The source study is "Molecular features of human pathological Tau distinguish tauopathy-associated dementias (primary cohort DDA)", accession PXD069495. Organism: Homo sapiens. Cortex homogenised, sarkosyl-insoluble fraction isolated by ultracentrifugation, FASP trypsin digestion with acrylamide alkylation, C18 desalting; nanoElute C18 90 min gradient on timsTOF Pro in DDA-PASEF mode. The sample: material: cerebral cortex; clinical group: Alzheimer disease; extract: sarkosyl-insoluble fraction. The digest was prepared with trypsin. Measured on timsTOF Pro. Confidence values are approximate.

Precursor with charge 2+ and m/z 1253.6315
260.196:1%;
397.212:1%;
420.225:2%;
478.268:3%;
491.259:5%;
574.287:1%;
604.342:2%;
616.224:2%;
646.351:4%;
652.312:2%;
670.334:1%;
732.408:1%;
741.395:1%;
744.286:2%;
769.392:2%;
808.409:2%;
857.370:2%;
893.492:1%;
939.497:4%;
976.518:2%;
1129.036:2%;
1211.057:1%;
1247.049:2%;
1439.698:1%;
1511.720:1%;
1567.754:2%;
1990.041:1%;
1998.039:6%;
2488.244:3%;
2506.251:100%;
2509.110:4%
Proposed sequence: EPLGVC(pam)VGIGAWNYPFQIASWK (90%)
Mods: propionamide on C6
Calculated monoisotopic mass: 2505.2515 Da
Precursor mass error: -1.2 ppm
Intensity explained: 79%
Cleavages seen: 10 of 21
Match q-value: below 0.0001
From protein: 4-trimethylaminobutyraldehyde dehydrogenase (ALDH9A1, P49189)
Location: 145-166
Order not shown by the fragments: E1-G4, V5-C6, G8-I9, G10-A11, W12-Y14, P15-F16, S20-K22
Ion assignments:
y3 420.225
y4 491.259
y5 604.342
y6 732.408
y8 976.518
y11 1439.698
y13 1567.754
b4 397.212
b6 670.334
b7 769.392
b9 939.497
b5-H2O 478.268
b6-H2O 652.312
b8-H2O 808.409
a7 741.395
parent 2506.251